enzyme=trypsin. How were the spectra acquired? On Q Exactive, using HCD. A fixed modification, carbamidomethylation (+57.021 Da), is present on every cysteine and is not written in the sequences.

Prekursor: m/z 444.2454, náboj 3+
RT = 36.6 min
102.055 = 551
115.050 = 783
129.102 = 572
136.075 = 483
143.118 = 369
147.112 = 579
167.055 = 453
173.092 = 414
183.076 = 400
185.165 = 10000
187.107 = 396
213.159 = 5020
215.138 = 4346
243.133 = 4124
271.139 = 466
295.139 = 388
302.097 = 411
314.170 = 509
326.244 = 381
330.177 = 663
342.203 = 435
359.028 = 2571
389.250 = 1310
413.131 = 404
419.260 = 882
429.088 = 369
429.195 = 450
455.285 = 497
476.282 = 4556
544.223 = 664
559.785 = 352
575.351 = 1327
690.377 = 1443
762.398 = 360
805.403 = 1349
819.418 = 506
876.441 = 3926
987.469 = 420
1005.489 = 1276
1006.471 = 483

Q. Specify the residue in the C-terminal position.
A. It is lysine (K).

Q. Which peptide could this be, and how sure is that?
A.
  IVLEADDVSK[GG]K 99%

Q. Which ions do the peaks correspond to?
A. 102.055 [immonium E]; 129.102 [y_1-H2O]; 147.112 [y_1]; 185.165 [a_2]; 187.107 [int. VS]; 213.159 [b_2]; 215.138 [int. LE-CO]; 243.133 [int. LE]; 302.097 [int. ADD]; 314.170 [int. LEA]; 326.244 [b_3]; 330.177 [int. SK[GG]]; 342.203 [int. VLE]; 389.250 [y_2]; 429.195 [int. LEAD]; 455.285 [b_4]; 476.282 [y_3]; 559.785 [y_9++]; 575.351 [y_4]; 690.377 [y_5]; 805.403 [y_6]; 876.441 [y_7]; 987.469 [y_8-H2O]; 1005.489 [y_8]

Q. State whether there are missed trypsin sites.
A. No, none.

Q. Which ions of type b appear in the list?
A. b2, b3 and b4.

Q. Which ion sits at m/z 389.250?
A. The m/z 389.250 peak is y_2, meaning the last 2 residues (KK), charge 1+.

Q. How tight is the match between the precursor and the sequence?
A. The deviation from the calculated m/z of 444.2453 is +0.3 ppm.